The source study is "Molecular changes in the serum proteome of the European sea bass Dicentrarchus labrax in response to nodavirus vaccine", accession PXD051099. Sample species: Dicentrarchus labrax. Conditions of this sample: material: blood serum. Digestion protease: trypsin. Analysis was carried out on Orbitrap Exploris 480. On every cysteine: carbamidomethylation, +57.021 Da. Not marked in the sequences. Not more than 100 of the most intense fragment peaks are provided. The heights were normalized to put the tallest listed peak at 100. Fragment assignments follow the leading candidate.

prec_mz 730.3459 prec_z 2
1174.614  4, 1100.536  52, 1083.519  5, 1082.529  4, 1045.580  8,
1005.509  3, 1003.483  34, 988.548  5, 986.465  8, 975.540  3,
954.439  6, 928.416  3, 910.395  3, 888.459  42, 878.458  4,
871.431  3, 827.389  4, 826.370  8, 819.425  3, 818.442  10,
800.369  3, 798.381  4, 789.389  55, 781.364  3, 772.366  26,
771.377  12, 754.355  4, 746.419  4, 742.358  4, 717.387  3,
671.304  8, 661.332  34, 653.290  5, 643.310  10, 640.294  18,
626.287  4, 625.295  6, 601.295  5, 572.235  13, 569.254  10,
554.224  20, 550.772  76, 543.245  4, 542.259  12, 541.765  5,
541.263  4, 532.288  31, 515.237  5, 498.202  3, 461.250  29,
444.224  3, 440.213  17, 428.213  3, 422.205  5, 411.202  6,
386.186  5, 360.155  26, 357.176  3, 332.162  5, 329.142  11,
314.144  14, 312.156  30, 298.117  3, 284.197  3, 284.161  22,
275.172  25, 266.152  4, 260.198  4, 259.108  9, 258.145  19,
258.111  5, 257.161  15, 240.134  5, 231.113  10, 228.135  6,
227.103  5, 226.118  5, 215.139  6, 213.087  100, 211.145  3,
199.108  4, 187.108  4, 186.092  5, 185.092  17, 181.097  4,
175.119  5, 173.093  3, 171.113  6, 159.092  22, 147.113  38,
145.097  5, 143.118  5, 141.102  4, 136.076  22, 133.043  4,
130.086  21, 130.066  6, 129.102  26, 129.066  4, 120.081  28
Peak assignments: 147.113 = y1 +K; 275.172 = y2 +Q; 461.250 = y3 +W; 532.288 = y4 +A; 661.332 = y5 +E; 789.389 = y6 +Q; 888.459 = y7 +V; 1003.483 = y8 +D; 1100.536 = y9 +P; 550.772 = y9++; 601.295 = y10++ +T; 259.108 = b2 +(-17.03)-QF; 360.155 = b3 +T; 572.235 = b5 +PD; 671.304 = b6 +V; 129.102 = y1-H2O; 130.086 = y1-NH3; 257.161 = y2-H2O; 258.145 = y2-NH3; 444.224 = y3-NH3; 771.377 = y6-H2O; 772.366 = y6-NH3; 871.431 = y7-NH3; 986.465 = y8-NH3; 1082.529 = y9-H2O; 1083.519 = y9-NH3; 541.765 = y9-H2O++; 542.259 = y9-NH3++; 554.224 = b5-H2O; 653.290 = b6-H2O; 910.395 = b8-H2O; 231.113 = a2; 332.162 = a3; 643.310 = a6; 171.113 = internal-TP-CO; 181.097 = internal-TP-H2O; 185.092 = internal-PD-CO; 199.108 = internal-TP; 213.087 = internal-PD; 228.135 = internal-VQ; 312.156 = internal-PDV; 357.176 = internal-VQE; 428.213 = internal-VQEA; 440.213 = internal-PDVQ; 569.254 = internal-PDVQE; 640.294 = internal-PDVQEA; 120.081 = immonium F; 159.092 = immonium W
Putative peptide: (-17.03)-QFTPDVQEAWQK (prob. 0.99)
Mods: cyclisation to pyroglutamate on the N-terminus
Calculated monoisotopic mass: 1458.6779 Da
Precursor mass error: -0.5 ppm
Bonds covered: 10 of 11
Observed mass: 1458.677 Da